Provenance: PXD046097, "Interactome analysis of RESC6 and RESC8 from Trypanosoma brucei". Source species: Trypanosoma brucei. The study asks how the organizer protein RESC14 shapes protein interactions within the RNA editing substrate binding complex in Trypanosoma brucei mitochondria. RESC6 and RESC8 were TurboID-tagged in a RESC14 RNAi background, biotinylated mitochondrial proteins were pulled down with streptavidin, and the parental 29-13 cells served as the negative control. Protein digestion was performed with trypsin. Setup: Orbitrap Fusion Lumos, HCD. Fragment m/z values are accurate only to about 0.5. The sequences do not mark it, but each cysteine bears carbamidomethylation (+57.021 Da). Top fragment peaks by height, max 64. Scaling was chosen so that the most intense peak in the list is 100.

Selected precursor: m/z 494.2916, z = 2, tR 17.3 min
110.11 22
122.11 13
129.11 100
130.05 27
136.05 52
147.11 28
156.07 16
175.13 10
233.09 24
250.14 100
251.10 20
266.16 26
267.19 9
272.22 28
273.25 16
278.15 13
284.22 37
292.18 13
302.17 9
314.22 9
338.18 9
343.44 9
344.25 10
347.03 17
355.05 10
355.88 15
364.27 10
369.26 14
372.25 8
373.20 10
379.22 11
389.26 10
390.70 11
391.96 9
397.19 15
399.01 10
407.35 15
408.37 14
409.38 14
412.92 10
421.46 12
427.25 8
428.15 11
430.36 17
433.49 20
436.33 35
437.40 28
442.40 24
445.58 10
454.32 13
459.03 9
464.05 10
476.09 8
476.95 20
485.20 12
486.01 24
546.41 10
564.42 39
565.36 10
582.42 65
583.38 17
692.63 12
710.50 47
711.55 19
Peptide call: NYKGKLHK
Assignment confidence: near certain, 99%
Alternative assignments: -
Modifications: none
Matched intensity: 43%
Bonds covered: 5 of 7
Stretches of unproven order: N1-Y2, G4-K5
Fragment annotation:
110.11 imm(H)
129.11 y1-H2O
136.05 imm(Y)
147.11 y1
250.14 a2
266.16 y2-H2O
278.15 b2
284.22 y2
389.26 b3-NH3
397.19 y3
582.42 y5
583.38 y5 isotope
710.50 y6
711.55 y6 isotope